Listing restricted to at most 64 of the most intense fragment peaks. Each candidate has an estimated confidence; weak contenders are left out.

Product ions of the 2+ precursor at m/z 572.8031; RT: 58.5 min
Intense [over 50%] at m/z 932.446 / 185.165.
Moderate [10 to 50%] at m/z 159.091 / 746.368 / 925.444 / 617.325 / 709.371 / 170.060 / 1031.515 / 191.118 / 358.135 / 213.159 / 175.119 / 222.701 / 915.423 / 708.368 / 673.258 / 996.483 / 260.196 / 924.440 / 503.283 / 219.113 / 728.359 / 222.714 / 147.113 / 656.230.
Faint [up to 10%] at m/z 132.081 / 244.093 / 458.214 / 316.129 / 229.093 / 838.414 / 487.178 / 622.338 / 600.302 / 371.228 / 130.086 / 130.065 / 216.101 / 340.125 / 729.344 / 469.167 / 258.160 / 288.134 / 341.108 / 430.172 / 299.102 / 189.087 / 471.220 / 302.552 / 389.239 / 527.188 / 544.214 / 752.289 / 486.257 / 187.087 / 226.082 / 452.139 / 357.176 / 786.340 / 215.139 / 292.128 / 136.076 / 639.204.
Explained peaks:
- y1-NH3, 130.086
- y1, 147.113
- Imm-W, 159.091
- a2, 185.165
- b2, 213.159
- internal EN-H2O, 226.082
- internal NN, 229.093
- internal EN, 244.093
- y2, 260.196
- internal WE-CO, 288.134
- internal WE, 316.129
- internal ENN-H2O, 340.125
- internal NEL, 357.176
- internal ENN, 358.135
- y3-H2O, 371.228
- y3, 389.239
- internal WEN, 430.172
- y7-NH3++, 458.214
- internal NNEL, 471.220
- y4-NH3, 486.257
- internal ENNE, 487.178
- y4, 503.283
- internal WENN, 544.214
- y5-NH3, 600.302
- y5, 617.325
- y6-H2O, 728.359
- y6-NH3, 729.344
- y6, 746.368
- y7-NH3, 915.423
- y7, 932.446
- y8, 1031.515
Assignment: IVWENNELK
Match probability: 99%
Modifications: none; Chemical formula: C52H81N13O16; Share of listed intensity explained: 64%; Cleavages seen: 8 of 8; Protein match: dihydropyrimidinase (KK1_017599, A0A151T7P5); Protein's organism: Cajanus cajan

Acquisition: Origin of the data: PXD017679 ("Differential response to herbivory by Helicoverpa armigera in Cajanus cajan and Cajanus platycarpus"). Origin (species): Cajanus cajan. Digestion of the proteins employed trypsin. Tandem mass spectra were obtained on Q Exactive HF.